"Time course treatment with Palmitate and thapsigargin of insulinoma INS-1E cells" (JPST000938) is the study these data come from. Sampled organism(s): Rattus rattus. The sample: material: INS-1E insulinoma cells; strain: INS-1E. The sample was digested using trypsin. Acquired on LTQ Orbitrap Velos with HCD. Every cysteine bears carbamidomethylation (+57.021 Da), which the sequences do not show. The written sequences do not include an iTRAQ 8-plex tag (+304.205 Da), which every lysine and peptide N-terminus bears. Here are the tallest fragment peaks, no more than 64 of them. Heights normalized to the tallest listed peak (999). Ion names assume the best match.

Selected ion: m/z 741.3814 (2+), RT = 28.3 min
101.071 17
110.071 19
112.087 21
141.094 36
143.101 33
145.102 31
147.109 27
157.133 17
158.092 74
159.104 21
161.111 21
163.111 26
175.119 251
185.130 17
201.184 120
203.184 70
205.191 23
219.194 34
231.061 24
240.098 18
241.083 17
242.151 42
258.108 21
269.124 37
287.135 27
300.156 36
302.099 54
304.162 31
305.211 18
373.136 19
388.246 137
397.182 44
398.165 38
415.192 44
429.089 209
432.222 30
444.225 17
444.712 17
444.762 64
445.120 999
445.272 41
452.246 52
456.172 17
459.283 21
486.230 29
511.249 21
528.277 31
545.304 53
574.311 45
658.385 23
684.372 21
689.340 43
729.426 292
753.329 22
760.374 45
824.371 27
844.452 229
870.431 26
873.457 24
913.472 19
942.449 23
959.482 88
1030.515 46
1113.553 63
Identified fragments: 175.12 = y1 +R; 304.16 = y2 +E; 432.22 = y3 +Q; 545.30 = y4 +L; 658.39 = y5 +I; 729.43 = y6 +A; 844.45 = y7 +D; 959.48 = y8 +N[Deamidated]; 1030.52 = y9 +A; 452.25 = b1 +M[Oxidation]; 824.37 = b5; 158.09 = y1-17; 287.14 = y2-17; 415.19 = y3-17; 528.28 = y4-17; 942.45 = y8-17; 459.28 = b2-64; 574.31 = b3-64; 689.34 = b4-64; 760.37 = b5-64; 873.46 = b6-64; 300.16 = internal DAI; 302.10 = internal AN[Deamidated]D; 373.14 = internal AN[Deamidated]DA; 101.07 = imm Q; 112.09 = imm R-17; 305.21 = intact tag
Best match: M[Oxidation]AN[Deamidated]DAILQER
Assignment confidence: confident
Modified residues: oxidation on M1 and deamidation on N3; Formula: C54[13C]7H104N17[15N]O22S; Mass error: -1.1 ppm; Bonds covered: 9 of 9; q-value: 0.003; Measured neutral mass: 1480.748 Da